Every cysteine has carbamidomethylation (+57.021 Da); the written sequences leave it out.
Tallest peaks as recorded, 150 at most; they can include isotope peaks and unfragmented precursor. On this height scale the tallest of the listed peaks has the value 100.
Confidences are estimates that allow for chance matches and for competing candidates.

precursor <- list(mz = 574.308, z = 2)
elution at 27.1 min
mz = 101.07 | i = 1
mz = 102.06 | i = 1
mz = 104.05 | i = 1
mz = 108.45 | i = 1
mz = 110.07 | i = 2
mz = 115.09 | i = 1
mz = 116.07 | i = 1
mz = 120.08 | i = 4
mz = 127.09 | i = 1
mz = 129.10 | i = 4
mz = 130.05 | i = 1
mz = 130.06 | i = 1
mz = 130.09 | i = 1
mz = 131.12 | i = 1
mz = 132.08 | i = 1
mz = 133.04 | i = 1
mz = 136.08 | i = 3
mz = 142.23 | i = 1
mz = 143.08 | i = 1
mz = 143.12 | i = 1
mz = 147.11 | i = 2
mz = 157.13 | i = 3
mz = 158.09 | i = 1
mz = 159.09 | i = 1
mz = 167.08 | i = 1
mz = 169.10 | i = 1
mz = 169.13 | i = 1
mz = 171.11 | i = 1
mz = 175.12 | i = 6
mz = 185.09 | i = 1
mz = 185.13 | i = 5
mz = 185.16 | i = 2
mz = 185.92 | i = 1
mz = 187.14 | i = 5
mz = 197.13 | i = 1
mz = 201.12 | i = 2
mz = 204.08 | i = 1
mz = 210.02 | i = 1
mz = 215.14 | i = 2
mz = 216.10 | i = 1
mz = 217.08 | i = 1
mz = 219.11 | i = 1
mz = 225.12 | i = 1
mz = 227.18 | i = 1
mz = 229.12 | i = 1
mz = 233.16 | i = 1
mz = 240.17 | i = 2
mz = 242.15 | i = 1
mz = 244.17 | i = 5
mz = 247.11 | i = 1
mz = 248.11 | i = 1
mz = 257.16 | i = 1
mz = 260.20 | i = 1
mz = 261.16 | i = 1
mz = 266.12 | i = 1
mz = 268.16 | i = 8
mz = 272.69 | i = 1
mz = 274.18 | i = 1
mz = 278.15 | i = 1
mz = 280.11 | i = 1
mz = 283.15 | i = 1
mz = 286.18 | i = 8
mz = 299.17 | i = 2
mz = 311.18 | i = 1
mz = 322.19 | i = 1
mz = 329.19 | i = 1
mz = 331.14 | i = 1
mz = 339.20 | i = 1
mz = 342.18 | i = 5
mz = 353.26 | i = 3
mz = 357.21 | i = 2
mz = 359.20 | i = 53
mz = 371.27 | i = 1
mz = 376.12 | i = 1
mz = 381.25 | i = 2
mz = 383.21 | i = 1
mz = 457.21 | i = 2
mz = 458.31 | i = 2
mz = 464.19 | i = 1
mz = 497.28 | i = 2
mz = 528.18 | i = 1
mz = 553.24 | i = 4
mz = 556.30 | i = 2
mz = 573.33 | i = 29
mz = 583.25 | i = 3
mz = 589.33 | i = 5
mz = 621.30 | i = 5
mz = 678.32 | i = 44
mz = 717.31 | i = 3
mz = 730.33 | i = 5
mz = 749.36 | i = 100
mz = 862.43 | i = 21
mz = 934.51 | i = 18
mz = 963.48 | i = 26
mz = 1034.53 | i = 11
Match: LATIAGFDPSR (confidence 0.99)
Mods: none | Molecular formula: C51H82N14O16 | Explained intensity: 68%
Fragment ions: y1 175.12; y3 359.20; y5 621.30; y6 678.32; y7 749.36; y8 862.43; y9 963.48; b2 185.13; b3 286.18; y1-NH3 158.09; y3-NH3 342.18; y4-NH3 457.21; b3-H2O 268.16; b4-H2O 381.25; a2 157.13; internal PS-H2O 167.08; internal PS 185.09; internal TI-CO 187.14; internal TI-H2O 197.13; internal TI 215.14; internal IAG 242.15; internal ATIA 357.21; F immonium 120.08

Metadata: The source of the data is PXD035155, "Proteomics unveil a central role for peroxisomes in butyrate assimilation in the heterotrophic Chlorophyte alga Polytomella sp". The sample is from Polytomella sp. SAG 198.80. Proteolysis was carried out with trypsin. Source instrument: Q Exactive HF.